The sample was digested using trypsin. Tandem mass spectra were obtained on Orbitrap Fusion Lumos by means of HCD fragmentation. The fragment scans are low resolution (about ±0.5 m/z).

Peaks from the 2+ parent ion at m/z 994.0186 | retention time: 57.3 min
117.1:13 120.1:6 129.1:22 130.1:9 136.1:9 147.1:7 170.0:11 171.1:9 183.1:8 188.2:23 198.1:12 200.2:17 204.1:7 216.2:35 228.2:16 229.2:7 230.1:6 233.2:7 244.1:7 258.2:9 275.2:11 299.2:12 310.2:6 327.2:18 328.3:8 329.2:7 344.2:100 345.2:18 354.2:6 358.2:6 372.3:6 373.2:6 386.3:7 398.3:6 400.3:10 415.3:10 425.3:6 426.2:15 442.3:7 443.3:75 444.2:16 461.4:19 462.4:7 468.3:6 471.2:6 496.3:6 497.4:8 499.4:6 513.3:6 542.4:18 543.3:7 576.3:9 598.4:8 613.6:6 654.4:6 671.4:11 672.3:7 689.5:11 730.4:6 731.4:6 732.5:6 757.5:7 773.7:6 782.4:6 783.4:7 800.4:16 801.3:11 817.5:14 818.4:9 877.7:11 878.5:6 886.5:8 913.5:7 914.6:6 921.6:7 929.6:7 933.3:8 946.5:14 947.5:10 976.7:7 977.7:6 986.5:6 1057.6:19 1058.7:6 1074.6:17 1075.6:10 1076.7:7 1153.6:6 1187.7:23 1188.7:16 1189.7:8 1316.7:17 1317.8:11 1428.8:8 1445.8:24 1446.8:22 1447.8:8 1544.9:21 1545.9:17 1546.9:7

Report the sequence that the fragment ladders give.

With a charge of 2+, the precursor at m/z 994.0186 amounts to 1986.023 Da as a neutral molecule.

The y ions, taken from the C-terminus, build up from water plus a proton (19.018):
y1 147.1: +128.1 = K/Q
y2 275.2: +128.1 = K/Q
y(n) 461.4: +186.2 = possibly W, or A + D, or E + G, or S + V
y(n) 576.3: +114.9 = D
y(n) 689.5: +113.2 = L/I
y(n) 817.5: +128.0 = K/Q
y(n) 946.5: +129.0 = E
y(n) 1074.6: +128.1 = K/Q
y(n) 1187.7: +113.1 = L/I
y(n) 1316.7: +129.0 = E
y(n) 1445.8: +129.1 = E
y(n) 1544.9: +99.1 = V
What is left from the last y ion to MH+: 442.1 = a gap that this step does not resolve

Start at 1.007 (a proton) and follow the b series from the N-terminus:
b2 216.2: +215.2 = possibly K/Q + S, or N + T
b3 344.2: +128.0 = K/Q
b4 443.3: +99.1 = V
b5 542.4: +99.1 = V
b6 671.4: +129.0 = E
b7 800.4: +129.0 = E
b8 913.5: +113.1 = L/I

The steps fix <215.2>(K/Q)VVEEL(K/Q)E(K/Q)LD<186.2>(K/Q)(K/Q), where a mass stands for residues that they leave open. Read L as L or I.

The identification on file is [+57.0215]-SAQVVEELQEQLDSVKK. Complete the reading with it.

[+57.0215]-SA weighs 215.091, for the gap of 215.2.
SV weighs 186.100, for the gap of 186.2.
Its calculated mass is 1986.027 Da, and the precursor gives 1986.023.

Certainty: 0.85
Interpreted peaks: 147.1 (y1 +K), 275.2 (y2 +K), 461.4 (y4 +SV), 576.3 (y5 +D), 689.5 (y6 +L), 817.5 (y7 +Q), 946.5 (y8 +E), 1074.6 (y9 +Q), 1187.7 (y10 +L), 1316.7 (y11 +E), 1445.8 (y12 +E), 1544.9 (y13 +V), 886.5 (y15++ +QV), 216.2 (b2 +[+57.0215]-SA), 344.2 (b3 +Q), 443.3 (b4 +V), 542.4 (b5 +V), 671.4 (b6 +E), 800.4 (b7 +E), 913.5 (b8 +L), 129.1 (y1-H2O), 258.2 (y2-NH3), 929.6 (y8-NH3), 1057.6 (y9-NH3), 1428.8 (y12-NH3), 198.1 (b2-H2O), 327.2 (b3-NH3), 425.3 (b4-H2O), 426.2 (b4-NH3), 654.4 (b6-NH3), 782.4 (b7-H2O), 783.4 (b7-NH3), 1153.6 (b10-NH3), 117.1 (a1), 188.2 (a2), 415.3 (a4), 444.2 (b4 13C), 462.4 (y4 13C), 543.3 (b5 13C), 818.4 (y7 13C), 947.5 (y8 13C), 1058.7 (y9-NH3 13C), 1075.6 (y9 13C), 1188.7 (y10 13C), 1317.8 (y11 13C), 1446.8 (y12 13C), 1545.9 (y13 13C)